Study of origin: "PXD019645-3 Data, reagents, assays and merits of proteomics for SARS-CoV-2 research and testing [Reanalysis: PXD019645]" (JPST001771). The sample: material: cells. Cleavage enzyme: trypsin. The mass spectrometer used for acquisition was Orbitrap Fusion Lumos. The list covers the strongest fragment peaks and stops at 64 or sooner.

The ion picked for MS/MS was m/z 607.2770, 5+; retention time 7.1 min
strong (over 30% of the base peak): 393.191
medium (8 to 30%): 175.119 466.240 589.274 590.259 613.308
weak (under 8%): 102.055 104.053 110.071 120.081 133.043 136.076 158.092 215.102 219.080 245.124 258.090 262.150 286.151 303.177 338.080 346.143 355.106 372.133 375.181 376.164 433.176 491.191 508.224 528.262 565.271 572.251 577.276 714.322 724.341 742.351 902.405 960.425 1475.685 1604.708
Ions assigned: 175.119 y1; 613.308 y4; 466.240 y3; 120.081 immonium F; 742.351 y5; 303.177 y2; 136.076 immonium Y; 158.092 y1-17; 372.133 b3; 355.106 b3-17; 133.043 immonium C(cam); 104.053 immonium M; 724.341 y5-18; 1475.685 y12; 102.055 immonium E; 286.151 y2-17; 110.071 immonium H
Putative peptide: NPC[Carbamidomethyl]PTPPYHHQMPPPHSDTVEFYQR [0.90]
Mods: carbamidomethylation on C3
Explained intensity: 29%
Bonds covered: 7 of 24
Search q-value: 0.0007
Neutral mass: 3031.349 Da